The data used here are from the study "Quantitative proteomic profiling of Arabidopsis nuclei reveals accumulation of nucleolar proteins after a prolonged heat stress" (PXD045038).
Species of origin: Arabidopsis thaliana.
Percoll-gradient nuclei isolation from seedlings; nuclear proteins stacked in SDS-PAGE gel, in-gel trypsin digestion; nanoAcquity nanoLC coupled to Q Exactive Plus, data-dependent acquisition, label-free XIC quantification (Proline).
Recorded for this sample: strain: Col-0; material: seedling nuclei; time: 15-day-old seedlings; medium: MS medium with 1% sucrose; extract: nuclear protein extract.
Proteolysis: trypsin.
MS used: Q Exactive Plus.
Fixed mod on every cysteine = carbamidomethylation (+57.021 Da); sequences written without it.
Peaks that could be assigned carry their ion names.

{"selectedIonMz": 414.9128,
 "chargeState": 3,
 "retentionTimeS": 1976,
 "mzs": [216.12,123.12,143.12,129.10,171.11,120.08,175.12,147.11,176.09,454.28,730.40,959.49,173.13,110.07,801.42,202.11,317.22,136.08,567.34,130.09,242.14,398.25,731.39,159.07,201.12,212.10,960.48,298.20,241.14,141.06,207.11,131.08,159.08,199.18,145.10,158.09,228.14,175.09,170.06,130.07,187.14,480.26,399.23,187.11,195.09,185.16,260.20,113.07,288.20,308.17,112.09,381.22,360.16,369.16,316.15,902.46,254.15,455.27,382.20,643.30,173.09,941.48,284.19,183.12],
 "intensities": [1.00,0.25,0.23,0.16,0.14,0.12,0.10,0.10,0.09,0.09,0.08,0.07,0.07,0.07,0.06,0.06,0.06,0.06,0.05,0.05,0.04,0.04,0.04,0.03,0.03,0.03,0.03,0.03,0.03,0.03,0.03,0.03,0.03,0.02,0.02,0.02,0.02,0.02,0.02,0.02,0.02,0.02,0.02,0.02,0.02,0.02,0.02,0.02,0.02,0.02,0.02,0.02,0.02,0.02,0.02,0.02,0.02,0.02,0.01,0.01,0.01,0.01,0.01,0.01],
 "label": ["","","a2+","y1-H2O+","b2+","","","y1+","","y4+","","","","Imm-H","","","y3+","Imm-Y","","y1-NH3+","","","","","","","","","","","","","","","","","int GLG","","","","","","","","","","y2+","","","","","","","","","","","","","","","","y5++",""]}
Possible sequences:
- LGLGTAYIHGLK [very strong, 99%]
Modified residues: none
Formula: C58H95N15O15
Mass error: +2.7 ppm
Residues whose order the peaks leave open: L1-G2, L3-Y7